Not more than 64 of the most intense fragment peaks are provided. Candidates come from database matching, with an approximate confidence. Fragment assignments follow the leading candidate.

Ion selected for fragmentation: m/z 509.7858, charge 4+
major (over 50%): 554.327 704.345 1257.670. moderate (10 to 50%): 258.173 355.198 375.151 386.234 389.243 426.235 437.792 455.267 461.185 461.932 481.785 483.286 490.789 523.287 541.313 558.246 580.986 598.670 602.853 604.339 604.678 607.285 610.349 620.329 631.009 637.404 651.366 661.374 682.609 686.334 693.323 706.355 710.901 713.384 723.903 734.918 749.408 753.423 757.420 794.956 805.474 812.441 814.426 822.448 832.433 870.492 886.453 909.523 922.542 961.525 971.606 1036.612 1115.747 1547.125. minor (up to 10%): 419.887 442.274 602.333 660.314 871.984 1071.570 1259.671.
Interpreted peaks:
internal PEK: 355.198
y11+++: 419.887
internal APEK: 426.235
internal TTEE: 461.185
b5+: 523.287
internal PAEKK: 554.327
b11++: 602.853
y16+++: 604.339
y16+++ isotope: 604.678
y5+: 607.285
y11-H2O++: 620.329
y6-H2O+: 686.334
y6+: 704.345
y13++: 757.420
y7-H2O+: 814.426
y7+: 832.433
y15++: 870.492
b16-H2O++: 871.984
y9-H2O+: 1071.570
y11+: 1257.670
Putative peptide: KPAPEKKPAEKKPTTEEK
Assignment confidence: highly likely, 90%
Chemical formula: C90H154N24O29 | Theoretical neutral mass: 2035.1314 Da | Bond coverage: 7 of 17 | Organism: Homo sapiens | Measured neutral mass: 2035.114 Da | Order not fixed by the main ion series: K1-P2, P4-E5, P8-K11, T14-K18

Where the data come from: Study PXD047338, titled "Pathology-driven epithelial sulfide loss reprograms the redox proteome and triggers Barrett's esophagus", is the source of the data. The sample derives from Homo sapiens. Recorded for this sample: material: esophageal biopsy. Enzyme used for proteolysis: trypsin. Instrument for these spectra: timsTOF Pro 2.